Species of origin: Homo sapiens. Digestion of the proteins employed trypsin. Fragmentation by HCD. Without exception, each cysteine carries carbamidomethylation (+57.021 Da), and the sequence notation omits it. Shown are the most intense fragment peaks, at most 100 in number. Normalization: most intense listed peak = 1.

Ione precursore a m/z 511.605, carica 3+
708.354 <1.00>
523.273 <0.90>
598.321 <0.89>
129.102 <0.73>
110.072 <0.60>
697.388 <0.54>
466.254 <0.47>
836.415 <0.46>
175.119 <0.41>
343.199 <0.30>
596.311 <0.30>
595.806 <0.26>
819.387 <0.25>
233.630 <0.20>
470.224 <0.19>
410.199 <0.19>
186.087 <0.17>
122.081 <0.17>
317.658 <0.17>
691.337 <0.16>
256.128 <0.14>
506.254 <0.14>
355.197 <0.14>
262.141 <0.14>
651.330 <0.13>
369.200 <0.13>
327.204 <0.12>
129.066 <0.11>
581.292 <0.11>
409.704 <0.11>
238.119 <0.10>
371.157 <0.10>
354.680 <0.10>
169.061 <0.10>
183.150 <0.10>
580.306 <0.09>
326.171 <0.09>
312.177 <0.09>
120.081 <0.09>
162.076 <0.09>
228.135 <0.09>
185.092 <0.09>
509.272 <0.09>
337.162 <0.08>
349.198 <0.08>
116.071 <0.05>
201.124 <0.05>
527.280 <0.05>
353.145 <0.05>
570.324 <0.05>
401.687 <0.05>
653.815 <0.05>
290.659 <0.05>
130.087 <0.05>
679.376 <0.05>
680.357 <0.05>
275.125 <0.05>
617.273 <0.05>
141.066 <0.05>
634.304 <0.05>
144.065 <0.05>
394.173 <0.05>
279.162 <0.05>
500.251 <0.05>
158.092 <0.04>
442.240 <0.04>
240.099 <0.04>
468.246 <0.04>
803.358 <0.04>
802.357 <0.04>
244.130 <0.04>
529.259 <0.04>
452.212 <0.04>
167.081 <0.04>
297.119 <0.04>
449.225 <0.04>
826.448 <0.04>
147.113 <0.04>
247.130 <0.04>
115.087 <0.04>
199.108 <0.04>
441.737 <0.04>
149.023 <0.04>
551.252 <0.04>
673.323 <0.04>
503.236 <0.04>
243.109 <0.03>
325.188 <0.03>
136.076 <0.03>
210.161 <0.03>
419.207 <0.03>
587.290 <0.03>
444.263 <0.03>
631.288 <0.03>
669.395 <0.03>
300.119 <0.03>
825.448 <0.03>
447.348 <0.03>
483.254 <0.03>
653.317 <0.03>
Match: KVDPSAVQGQGPGHR (prob. 99%)
Modifications: none; Intensity explained: 74%; Backbone bonds with an ion: 12 of 14; Protein's organism: Homo sapiens; Residues the ladder does not order: K1-V2, P4-S5
Ions assigned: y1 (175.119) | y2 (312.177) | y3 (369.200) | y4 (466.254) | y4²⁺ (233.630) | y5 (523.273) | y5²⁺ (262.141) | y6 (651.330) | y6²⁺ (326.171) | y7 (708.354) | y7²⁺ (354.680) | y8 (836.415) | y9²⁺ (468.246) | y12²⁺ (595.806) | y13²⁺ (653.317) | b3 (343.199) | b5 (527.280) | b6 (598.321) | b7 (697.388) | b7²⁺ (349.198) | b8 (825.448) | b9²⁺ (441.737) | y1-NH3 (158.092) | y4-NH3 (449.225) | y5-NH3 (506.254) | y6-NH3 (634.304) | y6-NH3²⁺ (317.658) | y8-NH3 (819.387) | y8-NH3²⁺ (410.199) | y12-NH3²⁺ (587.290) | b2-H2O (210.161) | b3-H2O (325.188) | b5-H2O (509.272) | b6-H2O (580.306) | b6-NH3 (581.292) | b6-H2O²⁺ (290.659) | b7-H2O (679.376) | b7-NH3 (680.357) | a6 (570.324) | a7 (669.395) | PS-H2O internal (167.081) | PS internal (185.092) | QG internal (186.087) | VQ internal (228.135) | PSA-H2O internal (238.119) | GQG internal (243.109) | PSA internal (256.128) | DPS internal (300.119) | PSAV internal (355.197) | DPSA internal (371.157) | PSAVQ internal (483.254) | immonium H (110.072) | y12²⁺ iso1 (596.311) | y13²⁺ iso1 (653.815)